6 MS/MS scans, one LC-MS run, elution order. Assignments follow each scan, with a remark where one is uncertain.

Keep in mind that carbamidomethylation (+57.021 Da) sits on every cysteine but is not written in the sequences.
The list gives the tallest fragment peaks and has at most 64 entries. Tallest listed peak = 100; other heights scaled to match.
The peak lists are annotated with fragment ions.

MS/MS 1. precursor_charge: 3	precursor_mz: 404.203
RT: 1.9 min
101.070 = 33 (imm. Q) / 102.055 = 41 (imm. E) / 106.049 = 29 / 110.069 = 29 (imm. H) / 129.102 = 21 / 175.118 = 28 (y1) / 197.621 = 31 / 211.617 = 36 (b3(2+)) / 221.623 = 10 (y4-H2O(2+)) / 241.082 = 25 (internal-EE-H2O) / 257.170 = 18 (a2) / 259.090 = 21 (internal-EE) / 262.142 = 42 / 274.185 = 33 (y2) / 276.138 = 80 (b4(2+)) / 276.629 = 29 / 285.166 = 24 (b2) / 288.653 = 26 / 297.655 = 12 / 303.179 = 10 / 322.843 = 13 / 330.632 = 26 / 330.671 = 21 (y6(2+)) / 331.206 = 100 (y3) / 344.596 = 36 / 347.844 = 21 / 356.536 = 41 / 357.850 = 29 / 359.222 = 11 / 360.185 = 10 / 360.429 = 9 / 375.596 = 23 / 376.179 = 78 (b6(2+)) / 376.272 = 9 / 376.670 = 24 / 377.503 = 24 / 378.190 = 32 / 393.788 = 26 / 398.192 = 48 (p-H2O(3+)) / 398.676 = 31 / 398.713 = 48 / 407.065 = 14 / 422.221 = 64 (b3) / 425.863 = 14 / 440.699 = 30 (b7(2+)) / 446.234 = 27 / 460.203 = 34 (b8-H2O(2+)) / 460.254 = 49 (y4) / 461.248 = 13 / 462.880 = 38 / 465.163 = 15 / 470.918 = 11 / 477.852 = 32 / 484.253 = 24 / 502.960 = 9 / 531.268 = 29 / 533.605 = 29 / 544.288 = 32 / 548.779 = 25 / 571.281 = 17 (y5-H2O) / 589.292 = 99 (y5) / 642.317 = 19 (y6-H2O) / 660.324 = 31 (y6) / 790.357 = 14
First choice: RQHEAEEGVR, probability 99%

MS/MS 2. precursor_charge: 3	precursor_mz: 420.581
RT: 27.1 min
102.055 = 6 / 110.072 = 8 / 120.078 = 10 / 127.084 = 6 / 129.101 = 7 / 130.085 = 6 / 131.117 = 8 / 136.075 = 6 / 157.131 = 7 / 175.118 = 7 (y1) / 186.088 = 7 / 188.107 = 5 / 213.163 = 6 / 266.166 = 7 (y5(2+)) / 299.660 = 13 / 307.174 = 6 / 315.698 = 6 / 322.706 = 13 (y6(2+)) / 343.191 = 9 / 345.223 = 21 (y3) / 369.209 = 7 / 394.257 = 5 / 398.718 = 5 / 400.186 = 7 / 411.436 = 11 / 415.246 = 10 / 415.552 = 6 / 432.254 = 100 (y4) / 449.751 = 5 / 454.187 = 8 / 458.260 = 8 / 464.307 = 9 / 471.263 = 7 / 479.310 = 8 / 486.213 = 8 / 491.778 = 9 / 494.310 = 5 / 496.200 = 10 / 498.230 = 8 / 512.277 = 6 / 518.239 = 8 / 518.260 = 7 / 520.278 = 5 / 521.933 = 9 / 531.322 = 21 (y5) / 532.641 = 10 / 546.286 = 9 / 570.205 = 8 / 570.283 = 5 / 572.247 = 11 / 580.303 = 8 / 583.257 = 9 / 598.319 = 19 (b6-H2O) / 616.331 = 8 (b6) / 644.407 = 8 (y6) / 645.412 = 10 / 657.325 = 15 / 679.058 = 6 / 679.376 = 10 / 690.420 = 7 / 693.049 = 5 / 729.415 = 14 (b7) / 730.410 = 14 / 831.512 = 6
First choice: LQTSSVLVSGLR, probability 90%

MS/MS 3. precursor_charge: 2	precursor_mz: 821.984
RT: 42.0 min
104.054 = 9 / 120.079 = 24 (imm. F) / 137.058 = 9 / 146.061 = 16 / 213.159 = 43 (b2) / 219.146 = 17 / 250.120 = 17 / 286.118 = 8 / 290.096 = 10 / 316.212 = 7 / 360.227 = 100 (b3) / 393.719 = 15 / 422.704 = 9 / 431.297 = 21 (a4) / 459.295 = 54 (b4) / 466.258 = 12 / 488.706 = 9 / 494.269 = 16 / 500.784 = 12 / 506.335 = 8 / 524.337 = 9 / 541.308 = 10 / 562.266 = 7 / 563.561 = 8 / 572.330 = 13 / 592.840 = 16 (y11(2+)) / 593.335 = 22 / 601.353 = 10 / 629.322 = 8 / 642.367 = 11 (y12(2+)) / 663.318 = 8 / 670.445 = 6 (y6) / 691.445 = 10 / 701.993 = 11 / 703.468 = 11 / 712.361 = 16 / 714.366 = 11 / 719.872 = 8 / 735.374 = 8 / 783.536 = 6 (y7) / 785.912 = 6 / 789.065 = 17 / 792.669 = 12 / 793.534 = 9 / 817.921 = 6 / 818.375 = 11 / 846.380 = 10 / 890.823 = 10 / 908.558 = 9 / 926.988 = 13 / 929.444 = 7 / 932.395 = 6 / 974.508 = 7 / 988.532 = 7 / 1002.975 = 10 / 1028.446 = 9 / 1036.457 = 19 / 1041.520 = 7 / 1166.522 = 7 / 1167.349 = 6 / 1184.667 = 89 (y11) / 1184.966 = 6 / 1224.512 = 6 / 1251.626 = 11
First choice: IVFVPGCSIPLTIVK, probability 90%

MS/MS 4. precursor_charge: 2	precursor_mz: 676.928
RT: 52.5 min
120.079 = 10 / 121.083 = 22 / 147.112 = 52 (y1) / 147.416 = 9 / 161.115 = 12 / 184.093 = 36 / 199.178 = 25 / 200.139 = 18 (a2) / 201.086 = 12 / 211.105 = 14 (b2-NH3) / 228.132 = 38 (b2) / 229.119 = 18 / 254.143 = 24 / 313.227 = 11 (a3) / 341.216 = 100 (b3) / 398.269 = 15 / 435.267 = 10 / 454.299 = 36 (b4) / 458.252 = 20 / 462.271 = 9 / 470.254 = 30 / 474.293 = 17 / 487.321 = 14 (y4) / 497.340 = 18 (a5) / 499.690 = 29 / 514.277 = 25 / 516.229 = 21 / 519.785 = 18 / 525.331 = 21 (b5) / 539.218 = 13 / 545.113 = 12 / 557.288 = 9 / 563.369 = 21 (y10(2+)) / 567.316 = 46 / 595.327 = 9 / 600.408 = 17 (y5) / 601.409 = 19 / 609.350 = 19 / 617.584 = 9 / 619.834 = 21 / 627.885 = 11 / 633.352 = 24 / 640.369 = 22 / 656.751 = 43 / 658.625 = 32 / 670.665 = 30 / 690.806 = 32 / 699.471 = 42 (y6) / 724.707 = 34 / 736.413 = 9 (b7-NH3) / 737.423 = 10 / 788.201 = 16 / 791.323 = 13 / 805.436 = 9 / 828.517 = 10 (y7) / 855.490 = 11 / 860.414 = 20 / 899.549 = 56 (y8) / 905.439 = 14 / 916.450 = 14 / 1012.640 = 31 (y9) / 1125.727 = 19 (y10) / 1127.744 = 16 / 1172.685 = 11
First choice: NLLLAEVINIIK, probability 99%

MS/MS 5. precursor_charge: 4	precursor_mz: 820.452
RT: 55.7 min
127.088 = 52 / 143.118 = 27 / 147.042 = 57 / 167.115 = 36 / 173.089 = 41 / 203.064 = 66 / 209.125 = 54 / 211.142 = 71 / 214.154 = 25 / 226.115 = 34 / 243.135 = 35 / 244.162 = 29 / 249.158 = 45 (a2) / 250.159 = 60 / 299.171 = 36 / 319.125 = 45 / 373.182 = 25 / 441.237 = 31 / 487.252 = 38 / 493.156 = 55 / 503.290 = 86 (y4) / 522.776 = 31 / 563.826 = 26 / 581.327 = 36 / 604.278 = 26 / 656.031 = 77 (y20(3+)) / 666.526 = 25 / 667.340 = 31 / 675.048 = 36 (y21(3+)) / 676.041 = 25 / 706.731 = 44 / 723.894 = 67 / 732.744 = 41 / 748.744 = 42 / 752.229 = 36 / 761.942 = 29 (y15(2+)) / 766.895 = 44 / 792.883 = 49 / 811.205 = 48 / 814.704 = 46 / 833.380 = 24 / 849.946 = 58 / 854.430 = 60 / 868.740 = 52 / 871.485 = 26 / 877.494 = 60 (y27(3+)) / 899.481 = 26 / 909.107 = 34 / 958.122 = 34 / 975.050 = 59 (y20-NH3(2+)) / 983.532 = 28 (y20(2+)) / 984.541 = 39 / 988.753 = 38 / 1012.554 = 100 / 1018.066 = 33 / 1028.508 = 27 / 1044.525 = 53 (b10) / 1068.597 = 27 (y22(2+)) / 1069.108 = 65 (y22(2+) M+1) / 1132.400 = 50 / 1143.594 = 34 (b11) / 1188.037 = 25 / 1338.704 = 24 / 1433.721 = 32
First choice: YLSLDGNPLAVIGPGAFAGLGGLTHLSLASLQR, probability 60%

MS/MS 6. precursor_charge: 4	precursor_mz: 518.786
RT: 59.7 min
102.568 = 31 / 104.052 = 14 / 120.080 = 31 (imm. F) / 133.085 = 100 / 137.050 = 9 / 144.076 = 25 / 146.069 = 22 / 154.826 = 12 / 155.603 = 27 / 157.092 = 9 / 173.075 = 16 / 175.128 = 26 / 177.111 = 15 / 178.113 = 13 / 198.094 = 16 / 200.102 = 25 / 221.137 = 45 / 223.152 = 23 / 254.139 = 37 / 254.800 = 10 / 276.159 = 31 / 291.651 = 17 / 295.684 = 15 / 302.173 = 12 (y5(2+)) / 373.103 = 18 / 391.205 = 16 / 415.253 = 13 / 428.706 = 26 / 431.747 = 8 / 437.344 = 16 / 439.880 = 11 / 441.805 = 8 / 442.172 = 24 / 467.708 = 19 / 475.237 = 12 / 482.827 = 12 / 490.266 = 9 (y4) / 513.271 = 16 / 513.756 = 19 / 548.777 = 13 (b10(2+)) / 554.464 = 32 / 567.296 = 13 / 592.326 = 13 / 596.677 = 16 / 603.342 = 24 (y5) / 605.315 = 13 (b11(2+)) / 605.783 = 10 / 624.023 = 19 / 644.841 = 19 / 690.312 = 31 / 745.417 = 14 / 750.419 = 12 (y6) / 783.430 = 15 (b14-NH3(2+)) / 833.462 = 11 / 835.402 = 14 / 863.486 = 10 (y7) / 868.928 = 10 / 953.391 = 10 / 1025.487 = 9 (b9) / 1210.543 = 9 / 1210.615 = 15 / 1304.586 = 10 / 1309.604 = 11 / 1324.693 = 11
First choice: FAEVEHVVNAILFLLSDR, probability 90%

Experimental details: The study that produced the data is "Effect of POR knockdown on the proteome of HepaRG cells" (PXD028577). Sample from Homo sapiens. The sample: strain: HepaRG; material: differentiated HepaRG cells. Proteins were proteolysed with trypsin. Run on 6550 iFunnel Q-TOF LC/MS.